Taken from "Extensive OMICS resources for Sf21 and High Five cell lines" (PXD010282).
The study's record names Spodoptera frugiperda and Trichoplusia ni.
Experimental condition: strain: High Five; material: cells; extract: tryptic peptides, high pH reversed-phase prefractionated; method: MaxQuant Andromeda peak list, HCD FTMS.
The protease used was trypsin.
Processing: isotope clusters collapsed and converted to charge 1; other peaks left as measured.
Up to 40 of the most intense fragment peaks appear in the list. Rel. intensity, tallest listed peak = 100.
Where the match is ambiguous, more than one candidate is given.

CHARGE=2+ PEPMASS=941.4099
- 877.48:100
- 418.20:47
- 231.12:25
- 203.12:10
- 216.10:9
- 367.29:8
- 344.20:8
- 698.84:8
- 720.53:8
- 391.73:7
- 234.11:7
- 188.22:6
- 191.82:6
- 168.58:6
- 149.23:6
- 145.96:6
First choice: MVLANTENSGSGTDSPSTN
Estimated confidence: weak
Other candidates: none
Fragment assignments: 418.20 y4, 231.12 b2, 203.12 a2, 216.10 y2-H2O, 344.20 b3, 234.11 y2